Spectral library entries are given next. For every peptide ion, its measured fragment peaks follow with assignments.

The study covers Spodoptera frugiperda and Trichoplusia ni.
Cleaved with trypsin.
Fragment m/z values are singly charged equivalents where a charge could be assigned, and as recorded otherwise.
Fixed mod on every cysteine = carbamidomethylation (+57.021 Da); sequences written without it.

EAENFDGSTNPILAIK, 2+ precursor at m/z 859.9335
120.081 96 imm F
129.103 48 y1-H2O
130.087 69 y1-NH3
147.113 195 y1
155.082 118
173.092 175 a2
183.077 221 b2-H2O
183.150 57 int PI-CO
199.071 57
201.087 205 b2
211.145 43 int PI
216.098 41 int TN
226.083 149 int EN-H2O
234.124 97 int NF-CO
244.093 181 int EN
260.197 167 y2
262.119 77 int NF
284.124 77
312.119 167 b3-H2O
315.131 53 int AEN
324.228 68 int PIL
325.187 41 int NPI
328.130 70
330.130 115 b3
331.234 334 y3
363.130 52
373.151 48
381.141 66
395.266 177 int PILA
398.169 43
399.153 74
425.145 47
426.163 119 b4-H2O
427.148 75 b4-NH3
432.177 41
438.268 41
444.173 89 b4
444.319 335 y4
475.179 39
508.348 52 int PILAI
509.303 50
546.222 84
555.211 50
573.229 212 b5-H2O
591.240 79 b5
610.357 41
654.456 563 y6
671.233 47
683.378 43
745.268 42
754.407 51
768.499 189 y7
798.410 64
869.567 224
956.581 190 y9
982.517 46
1013.600 714 y10
1110.617 93 y11-H2O
1128.628 999 y11
1275.699 387 y12
1285.687 46
1372.710 48 y13-NH3
1389.738 231 y13
1518.785 45 y14
Probability: 0.99

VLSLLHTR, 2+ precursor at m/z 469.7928
120.081 13
129.102 58
130.086 18
132.710 11
147.113 64
152.942 10
173.129 193 int LS-CO
175.119 60 y1
178.210 49
183.149 12
185.165 348 a2
185.650 11
185.933 13
196.616 11
199.181 23
201.124 63 int LS
213.161 103 b2
217.082 16
227.173 12
244.166 25
262.137 14
276.168 21 y2
282.181 27 b3-H2O
300.193 22 b3
330.168 28
413.225 95 y3
420.258 71 y7++
496.745 21
526.312 217 y4
585.276 18
639.395 97 y5
709.401 50 y6-NH3
726.428 999 y6
738.408 71
739.396 19
795.401 16
839.509 183 y7
Probability: 0.99